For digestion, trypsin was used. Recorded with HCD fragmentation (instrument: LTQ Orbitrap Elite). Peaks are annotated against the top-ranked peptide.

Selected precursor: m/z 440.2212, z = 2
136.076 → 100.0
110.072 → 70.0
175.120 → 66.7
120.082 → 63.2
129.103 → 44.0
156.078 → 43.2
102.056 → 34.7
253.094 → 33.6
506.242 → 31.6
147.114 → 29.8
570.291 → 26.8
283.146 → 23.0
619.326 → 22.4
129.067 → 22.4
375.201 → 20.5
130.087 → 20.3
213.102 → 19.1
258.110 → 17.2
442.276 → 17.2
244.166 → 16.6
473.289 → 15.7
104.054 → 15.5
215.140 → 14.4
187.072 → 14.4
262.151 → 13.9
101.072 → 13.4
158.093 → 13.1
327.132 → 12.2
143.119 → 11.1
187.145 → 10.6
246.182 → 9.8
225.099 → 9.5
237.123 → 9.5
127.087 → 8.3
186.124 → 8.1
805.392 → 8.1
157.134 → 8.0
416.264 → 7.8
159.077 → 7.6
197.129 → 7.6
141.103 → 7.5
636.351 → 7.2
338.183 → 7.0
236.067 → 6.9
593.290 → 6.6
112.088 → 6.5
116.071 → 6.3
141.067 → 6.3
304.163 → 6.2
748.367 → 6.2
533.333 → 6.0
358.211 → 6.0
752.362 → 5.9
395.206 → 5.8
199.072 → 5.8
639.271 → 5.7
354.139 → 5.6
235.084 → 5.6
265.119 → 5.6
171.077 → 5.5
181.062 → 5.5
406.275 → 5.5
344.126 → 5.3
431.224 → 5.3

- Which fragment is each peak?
  156.078 is y(1), 213.102 is y(2), 253.094 is b(2), 354.139 is b(3), 395.206 is y(4)-18, 235.084 is b(2)-18, 225.099 is a(2), 110.072 is immonium H

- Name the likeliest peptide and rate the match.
  1) DHTLSIGH - high, 95%

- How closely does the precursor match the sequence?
  The error is +3.7 ppm, given a calculated m/z of 440.2196.

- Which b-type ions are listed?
  b2 and b3.